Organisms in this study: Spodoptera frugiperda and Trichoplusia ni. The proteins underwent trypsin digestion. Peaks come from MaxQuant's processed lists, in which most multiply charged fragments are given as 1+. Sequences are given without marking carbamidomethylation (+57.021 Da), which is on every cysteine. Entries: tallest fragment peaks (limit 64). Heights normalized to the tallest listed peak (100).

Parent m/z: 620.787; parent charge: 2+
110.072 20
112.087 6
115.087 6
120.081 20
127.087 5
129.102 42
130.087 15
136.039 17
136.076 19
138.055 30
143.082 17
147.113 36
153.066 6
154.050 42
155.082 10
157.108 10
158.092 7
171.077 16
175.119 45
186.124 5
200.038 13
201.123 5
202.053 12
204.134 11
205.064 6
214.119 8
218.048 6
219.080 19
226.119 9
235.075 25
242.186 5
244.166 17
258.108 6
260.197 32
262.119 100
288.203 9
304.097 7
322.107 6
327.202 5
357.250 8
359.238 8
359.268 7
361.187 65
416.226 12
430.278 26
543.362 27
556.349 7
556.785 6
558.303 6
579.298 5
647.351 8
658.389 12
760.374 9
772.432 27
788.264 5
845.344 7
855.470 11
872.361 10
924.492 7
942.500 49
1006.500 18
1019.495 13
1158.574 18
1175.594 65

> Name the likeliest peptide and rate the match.
SM(ox)SM(ox)NDIAALR, 0.99

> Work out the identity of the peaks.
942.500	y9-CH4SO
175.119	y1
772.432	y7
543.362	y5
430.278	y4
235.075	b2
1006.500	y9
171.077	b2-CH4SO
658.389	y6
855.470	y8-CH4SO
157.108	y1-H2O
288.203	y2
359.238	y3
158.092	y1-NH3
304.097	b3-H2O
258.108	b3-CH4SO
112.087	imm R-NH3
322.107	b3

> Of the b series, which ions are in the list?
b2 and b3.

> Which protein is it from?
Targeting protein for Xklp2 (LOC118264619, A0A9R0EH65, Spodoptera frugiperda), residues 54 to 64.

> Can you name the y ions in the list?
y1, y2, y3, y4, y5, y6, y7 and y9.

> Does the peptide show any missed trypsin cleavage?
None present.